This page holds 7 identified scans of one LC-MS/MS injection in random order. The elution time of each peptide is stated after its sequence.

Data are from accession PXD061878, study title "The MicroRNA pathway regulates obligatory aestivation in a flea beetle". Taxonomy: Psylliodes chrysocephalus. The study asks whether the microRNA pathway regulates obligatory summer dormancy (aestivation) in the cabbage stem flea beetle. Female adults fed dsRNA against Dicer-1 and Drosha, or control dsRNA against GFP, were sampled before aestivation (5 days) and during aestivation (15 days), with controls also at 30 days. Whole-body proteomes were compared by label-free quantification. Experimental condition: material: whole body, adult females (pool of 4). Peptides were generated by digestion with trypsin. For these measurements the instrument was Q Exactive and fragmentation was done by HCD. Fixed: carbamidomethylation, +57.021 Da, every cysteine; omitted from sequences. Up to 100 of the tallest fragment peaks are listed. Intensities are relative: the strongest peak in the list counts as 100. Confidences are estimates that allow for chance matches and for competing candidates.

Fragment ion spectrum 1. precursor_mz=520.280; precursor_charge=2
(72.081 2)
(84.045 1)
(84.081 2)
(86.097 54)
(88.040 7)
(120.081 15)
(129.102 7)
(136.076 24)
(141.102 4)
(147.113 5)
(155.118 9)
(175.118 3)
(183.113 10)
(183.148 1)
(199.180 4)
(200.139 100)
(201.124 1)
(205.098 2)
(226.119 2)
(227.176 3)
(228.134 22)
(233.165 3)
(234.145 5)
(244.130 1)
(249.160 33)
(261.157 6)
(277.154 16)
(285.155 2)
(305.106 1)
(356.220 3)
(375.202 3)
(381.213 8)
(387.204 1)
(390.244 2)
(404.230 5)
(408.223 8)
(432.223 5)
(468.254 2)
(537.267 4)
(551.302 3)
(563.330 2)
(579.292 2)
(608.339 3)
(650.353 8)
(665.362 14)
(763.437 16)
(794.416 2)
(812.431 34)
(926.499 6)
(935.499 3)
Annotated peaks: 147.113 y1 | 234.145 y2 | 381.213 y3 | 608.339 y6 | 665.362 y7 | 812.431 y8 | 228.134 b2 | 375.202 b3 | 432.223 b4 | 129.102 y1-H2O | 794.416 y8-H2O | 200.139 a2 | 404.230 a4 | 205.098 internal FG | 285.155 internal GGGL | 84.081 imm. K-NH3 | 86.097 imm. L/I | 120.081 imm. F
Likeliest peptide: NIFGGGLFSK
Conf.: probable
tR = 51.6 min

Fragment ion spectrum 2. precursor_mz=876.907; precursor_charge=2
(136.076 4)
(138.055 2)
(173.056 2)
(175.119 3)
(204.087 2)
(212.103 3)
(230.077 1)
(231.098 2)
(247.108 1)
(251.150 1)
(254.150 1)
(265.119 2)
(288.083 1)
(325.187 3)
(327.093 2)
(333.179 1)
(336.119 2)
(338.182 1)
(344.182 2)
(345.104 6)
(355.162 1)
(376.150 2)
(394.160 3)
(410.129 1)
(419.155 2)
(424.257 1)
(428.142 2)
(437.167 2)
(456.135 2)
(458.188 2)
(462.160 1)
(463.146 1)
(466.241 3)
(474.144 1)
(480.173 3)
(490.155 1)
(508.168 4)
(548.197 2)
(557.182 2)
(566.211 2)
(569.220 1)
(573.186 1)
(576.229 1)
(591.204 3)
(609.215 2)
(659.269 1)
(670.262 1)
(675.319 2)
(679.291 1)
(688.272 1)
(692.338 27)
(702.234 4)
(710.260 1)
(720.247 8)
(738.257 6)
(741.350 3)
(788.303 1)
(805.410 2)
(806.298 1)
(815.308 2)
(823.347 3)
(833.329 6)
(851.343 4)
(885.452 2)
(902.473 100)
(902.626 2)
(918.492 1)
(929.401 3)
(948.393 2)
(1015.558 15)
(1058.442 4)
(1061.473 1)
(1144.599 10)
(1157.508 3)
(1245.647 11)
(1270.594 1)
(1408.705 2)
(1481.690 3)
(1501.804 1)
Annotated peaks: 175.119 y1 | 338.182 y2 | 466.241 y3 | 692.338 y5 | 902.473 y7 | 1015.558 y8 | 1144.599 y9 | 1245.647 y10 | 1408.705 y11 | 173.056 b2 | 230.077 b3 | 345.104 b4 | 508.168 b5 | 609.215 b6 | 738.257 b7 | 851.343 b8 | 948.393 b9 | 1061.473 b10 | 885.452 y7-NH3 | 327.093 b4-H2O | 490.155 b5-H2O | 591.204 b6-H2O | 720.247 b7-H2O | 833.329 b8-H2O | 480.173 a5 | 710.260 a7 | 823.347 a8 | 231.098 internal TE | 247.108 internal YT-H2O | 265.119 internal YT | 288.083 internal DGD | 336.119 internal GDY | 344.182 internal TEI | 355.162 internal PEQ | 376.150 internal YTE-H2O | 394.160 internal YTE | 437.167 internal GDYT | 136.076 imm. Y
Likeliest peptide: GDGDYTEIPIPEQYR
Conf.: confident
Likely co-fragmented peptide: ATVPNLVEGEEYEFR/2 at m/z 876.93, with 929.401 y7 | 1058.442 y8 | 1157.508 y9 | 1270.594 y10 | 1481.690 y12
tR = 53.6 min

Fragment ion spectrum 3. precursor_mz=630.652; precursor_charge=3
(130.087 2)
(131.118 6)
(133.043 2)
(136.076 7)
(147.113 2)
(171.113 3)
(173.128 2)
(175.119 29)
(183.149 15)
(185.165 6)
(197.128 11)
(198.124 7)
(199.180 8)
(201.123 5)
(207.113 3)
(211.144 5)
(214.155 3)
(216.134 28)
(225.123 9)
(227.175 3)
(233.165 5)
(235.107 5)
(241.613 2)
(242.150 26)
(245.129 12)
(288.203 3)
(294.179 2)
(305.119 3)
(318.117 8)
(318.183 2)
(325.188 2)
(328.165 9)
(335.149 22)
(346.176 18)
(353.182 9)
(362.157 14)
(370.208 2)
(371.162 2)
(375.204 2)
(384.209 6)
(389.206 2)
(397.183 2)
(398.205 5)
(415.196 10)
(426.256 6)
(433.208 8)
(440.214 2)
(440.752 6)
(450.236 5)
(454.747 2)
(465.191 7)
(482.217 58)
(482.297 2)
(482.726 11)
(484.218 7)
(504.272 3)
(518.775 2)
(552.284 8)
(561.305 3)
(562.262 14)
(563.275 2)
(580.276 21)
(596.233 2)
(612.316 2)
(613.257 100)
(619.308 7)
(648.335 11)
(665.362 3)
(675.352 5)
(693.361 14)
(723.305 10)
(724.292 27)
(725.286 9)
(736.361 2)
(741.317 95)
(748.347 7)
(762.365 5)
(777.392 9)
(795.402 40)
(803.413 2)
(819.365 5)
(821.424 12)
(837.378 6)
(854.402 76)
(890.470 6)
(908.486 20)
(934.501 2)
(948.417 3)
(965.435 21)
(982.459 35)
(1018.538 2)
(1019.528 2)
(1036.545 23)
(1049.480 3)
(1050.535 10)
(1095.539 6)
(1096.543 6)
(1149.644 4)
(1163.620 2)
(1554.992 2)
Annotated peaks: 175.119 y1 | 335.149 y2 | 482.217 y3 | 241.613 y3++ | 613.257 y4 | 741.317 y5 | 371.162 y5++ | 854.402 y6 | 982.459 y7 | 1095.539 y8 | 216.134 b2 | 561.305 b5 | 648.335 b6 | 795.402 b7 | 398.205 b7++ | 908.486 b8 | 454.747 b8++ | 1036.545 b9 | 518.775 b9++ | 465.191 y3-NH3 | 596.233 y4-NH3 | 724.292 y5-NH3 | 837.378 y6-NH3 | 965.435 y7-NH3 | 198.124 b2-H2O | 777.392 b7-H2O | 890.470 b8-H2O | 1018.538 b9-H2O | 1019.528 b9-NH3 | 207.113 internal SF-CO | 214.155 internal IQ-CO | 235.107 internal SF | 242.150 internal IQ | 245.129 internal PF | 328.165 internal PFT-H2O | 346.176 internal PFT | 370.208 internal QLQ | 433.208 internal PFTS | 580.276 internal PFTSF | 693.361 internal PFTSFI | 133.043 imm. C(cam) | 1096.543 y8 iso1
Likeliest peptide: SKPFTSFIQLQMFCR
Conf.: confident
tR = 61.6 min

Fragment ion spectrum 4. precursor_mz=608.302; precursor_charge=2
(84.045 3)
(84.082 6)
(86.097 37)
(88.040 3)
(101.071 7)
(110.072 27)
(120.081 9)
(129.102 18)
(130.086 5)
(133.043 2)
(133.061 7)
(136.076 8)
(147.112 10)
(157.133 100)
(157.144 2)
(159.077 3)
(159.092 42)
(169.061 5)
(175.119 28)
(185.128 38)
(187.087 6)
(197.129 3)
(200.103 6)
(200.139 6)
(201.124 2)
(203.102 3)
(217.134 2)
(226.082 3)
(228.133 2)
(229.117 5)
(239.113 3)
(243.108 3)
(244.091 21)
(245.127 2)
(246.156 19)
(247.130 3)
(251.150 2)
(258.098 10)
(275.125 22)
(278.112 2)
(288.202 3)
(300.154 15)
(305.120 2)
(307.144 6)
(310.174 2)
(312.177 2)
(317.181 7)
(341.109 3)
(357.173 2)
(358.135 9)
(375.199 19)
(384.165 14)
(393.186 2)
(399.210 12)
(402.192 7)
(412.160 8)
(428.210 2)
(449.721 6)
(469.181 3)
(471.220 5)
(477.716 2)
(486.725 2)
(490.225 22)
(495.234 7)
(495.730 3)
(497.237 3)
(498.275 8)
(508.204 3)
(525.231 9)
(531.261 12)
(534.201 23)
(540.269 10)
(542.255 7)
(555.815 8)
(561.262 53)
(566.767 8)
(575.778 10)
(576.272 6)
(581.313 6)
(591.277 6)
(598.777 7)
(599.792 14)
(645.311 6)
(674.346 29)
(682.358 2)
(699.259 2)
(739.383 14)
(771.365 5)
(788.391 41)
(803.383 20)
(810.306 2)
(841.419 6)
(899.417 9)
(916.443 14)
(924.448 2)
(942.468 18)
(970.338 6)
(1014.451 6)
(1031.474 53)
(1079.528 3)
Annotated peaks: 175.119 y1 | 246.156 y2 | 375.199 y3 | 490.225 y4 | 561.262 y5 | 674.346 y6 | 788.391 y7 | 916.443 y8 | 1031.474 y9 | 185.128 b2 | 300.154 b3 | 428.210 b4 | 542.255 b5 | 771.365 y7-NH3 | 899.417 y8-NH3 | 449.721 y8-H2O++ | 1014.451 y9-NH3 | 525.231 b5-NH3 | 157.133 a2 | 599.792 precursor-NH3++ | 200.139 internal NL-CO | 201.124 internal ID-CO | 228.133 internal NL | 229.117 internal ID | 243.108 internal QN | 244.091 internal DQ | 357.173 internal IDQ | 358.135 internal DQN | 471.220 internal IDQN | 84.045 imm. E-H2O | 86.097 imm. L/I | 88.040 imm. D | 101.071 imm. Q
Likeliest peptide: AIDQNLADEAR
Conf.: confident
tR = 23.3 min

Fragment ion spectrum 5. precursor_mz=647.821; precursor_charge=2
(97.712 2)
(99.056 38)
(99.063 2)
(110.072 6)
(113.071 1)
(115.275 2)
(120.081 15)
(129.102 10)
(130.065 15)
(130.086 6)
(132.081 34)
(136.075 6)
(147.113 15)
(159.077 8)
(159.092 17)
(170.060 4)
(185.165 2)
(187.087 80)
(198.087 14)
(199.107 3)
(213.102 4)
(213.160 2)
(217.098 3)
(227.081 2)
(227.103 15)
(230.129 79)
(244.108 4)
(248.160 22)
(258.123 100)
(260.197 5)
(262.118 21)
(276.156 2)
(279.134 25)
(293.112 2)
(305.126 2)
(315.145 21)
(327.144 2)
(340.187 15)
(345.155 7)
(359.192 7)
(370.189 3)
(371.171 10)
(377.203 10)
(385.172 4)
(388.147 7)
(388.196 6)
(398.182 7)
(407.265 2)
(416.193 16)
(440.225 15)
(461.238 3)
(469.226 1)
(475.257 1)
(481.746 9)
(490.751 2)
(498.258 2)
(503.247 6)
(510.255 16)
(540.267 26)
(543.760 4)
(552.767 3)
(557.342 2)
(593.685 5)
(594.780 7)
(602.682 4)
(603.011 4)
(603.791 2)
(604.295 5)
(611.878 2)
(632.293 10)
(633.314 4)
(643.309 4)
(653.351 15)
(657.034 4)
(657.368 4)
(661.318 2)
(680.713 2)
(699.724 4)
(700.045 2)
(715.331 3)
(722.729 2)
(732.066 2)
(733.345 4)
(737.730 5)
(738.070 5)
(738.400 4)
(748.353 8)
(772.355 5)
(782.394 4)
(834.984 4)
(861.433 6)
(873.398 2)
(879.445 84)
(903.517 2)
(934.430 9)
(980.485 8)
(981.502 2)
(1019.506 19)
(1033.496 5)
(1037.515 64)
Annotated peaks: 147.113 y1 | 248.160 y2 | 377.203 y3 | 540.267 y4 | 653.351 y5 | 782.394 y6 | 879.445 y7 | 440.225 y7++ | 980.485 y8 | 490.751 y8++ | 1037.515 y9 | 258.123 b2 | 315.145 b3 | 416.193 b4 | 129.102 y1-H2O | 130.086 y1-NH3 | 359.192 y3-H2O | 861.433 y7-H2O | 481.746 y8-H2O++ | 1019.506 y9-H2O | 510.255 y9-H2O++ | 603.791 y10-NH3++ | 398.182 b4-H2O | 230.129 a2 | 388.196 a4 | 159.077 internal GT | 199.107 internal TP | 227.103 internal PE | 244.108 internal WG | 293.112 internal YE | 327.144 internal WGT-H2O | 340.187 internal PEI | 345.155 internal WGT | 385.172 internal GTPE | 503.247 internal PEIY | 632.293 internal PEIYE | 733.345 internal PEIYET | 136.075 imm. Y | 159.092 imm. W
Likeliest peptide: AWGTPEIYETK
Conf.: confident
tR = 37.0 min

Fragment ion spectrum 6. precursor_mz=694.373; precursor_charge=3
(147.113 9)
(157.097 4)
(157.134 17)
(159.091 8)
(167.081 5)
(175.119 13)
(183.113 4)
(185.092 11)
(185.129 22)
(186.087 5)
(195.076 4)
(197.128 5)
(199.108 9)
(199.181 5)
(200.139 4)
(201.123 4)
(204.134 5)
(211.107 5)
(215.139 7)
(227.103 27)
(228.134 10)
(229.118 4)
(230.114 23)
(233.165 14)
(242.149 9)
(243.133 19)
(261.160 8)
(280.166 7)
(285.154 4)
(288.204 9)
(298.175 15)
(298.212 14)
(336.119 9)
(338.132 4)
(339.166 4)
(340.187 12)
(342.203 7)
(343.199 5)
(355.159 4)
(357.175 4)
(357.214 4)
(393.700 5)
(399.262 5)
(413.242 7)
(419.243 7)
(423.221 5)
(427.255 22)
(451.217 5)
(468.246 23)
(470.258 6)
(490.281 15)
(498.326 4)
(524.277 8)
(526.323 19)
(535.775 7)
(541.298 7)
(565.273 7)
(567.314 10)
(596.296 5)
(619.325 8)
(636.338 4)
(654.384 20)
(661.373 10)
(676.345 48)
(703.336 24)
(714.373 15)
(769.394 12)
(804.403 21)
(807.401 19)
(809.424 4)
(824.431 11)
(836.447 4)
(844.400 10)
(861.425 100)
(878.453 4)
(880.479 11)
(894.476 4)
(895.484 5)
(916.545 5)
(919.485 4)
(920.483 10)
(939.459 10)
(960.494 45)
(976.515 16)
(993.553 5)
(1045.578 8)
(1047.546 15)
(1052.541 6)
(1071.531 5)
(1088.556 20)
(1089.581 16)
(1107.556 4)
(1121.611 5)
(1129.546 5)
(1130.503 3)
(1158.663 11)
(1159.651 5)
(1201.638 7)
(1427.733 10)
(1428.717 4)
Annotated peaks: 175.119 y1 | 288.204 y2 | 419.243 y3 | 490.281 y4 | 619.325 y5 | 676.345 y6 | 804.403 y7 | 861.425 y8 | 960.494 y9 | 1088.556 y10 | 1201.638 y11 | 1427.733 y13 | 714.373 y13++ | 185.129 b2 | 298.212 b3 | 427.255 b4 | 526.323 b5 | 654.384 b6 | 880.479 b8 | 993.553 b9 | 1121.611 b10 | 393.700 y7-H2O++ | 844.400 y8-NH3 | 1071.531 y10-NH3 | 535.775 y10-H2O++ | 769.394 y14-H2O++ | 157.134 a2 | 399.262 a4 | 498.326 a5 | 157.097 internal VG | 186.087 internal GQ | 199.108 internal PE-CO | 200.139 internal VQ-CO | 201.123 internal EV-CO | 211.107 internal EV-H2O | 215.139 internal IE-CO | 227.103 internal PE | 228.134 internal VQ | 229.118 internal EV | 242.149 internal IQ | 243.133 internal IE | 285.154 internal QVG | 339.166 internal EVQ-H2O | 340.187 internal PEI | 342.203 internal IEV | 355.159 internal QPE | 357.175 internal EVQ | 468.246 internal QPEI | 470.258 internal IEVQ | 567.314 internal PEIQV
Likeliest peptide: ALIEVQPEIQVGQGEAMLR
Conf.: confident
tR = 64.4 min

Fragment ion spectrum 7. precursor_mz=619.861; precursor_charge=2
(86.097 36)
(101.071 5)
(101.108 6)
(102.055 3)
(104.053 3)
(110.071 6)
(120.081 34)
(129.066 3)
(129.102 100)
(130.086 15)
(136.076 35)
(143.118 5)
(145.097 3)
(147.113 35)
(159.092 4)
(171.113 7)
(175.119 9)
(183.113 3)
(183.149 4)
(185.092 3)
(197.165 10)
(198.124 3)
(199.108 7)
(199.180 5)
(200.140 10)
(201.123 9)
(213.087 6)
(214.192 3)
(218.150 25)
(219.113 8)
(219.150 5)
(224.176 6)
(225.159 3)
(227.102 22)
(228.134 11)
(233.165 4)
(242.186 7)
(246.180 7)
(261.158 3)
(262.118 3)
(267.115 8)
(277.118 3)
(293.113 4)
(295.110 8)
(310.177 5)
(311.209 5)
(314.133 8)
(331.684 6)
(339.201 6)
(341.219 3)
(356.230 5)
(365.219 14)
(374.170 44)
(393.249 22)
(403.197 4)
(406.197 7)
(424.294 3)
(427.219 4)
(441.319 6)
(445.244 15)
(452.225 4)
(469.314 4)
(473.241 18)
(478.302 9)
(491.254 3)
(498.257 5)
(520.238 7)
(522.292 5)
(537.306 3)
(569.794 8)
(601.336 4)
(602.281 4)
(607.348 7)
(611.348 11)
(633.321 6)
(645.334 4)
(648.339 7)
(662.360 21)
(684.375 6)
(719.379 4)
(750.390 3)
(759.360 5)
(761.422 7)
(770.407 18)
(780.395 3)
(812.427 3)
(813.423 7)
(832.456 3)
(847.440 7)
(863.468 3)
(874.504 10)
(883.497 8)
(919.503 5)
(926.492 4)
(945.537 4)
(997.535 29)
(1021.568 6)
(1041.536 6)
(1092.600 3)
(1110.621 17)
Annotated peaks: 147.113 y1 | 218.150 y2 | 365.219 y3 | 478.302 y4 | 607.348 y5 | 770.407 y6 | 883.497 y7 | 997.535 y8 | 1110.621 y9 | 242.186 b2 | 356.230 b3 | 469.314 b4 | 761.422 b6 | 874.504 b7 | 1021.568 b8 | 1092.600 b9 | 129.102 y1-H2O | 130.086 y1-NH3 | 200.140 y2-H2O | 201.123 y2-NH3 | 224.176 b2-H2O | 225.159 b2-NH3 | 339.201 b3-NH3 | 101.108 a1 | 214.192 a2 | 441.319 a4 | 611.348 precursor-NH3++ | 341.219 internal LNI | 406.197 internal IYE | 520.238 internal NIYE | 86.097 imm. L/I | 102.055 imm. E | 120.081 imm. F | 136.076 imm. Y
Likeliest peptide: KLNIYELFAK
Conf.: confident
tR = 48.7 min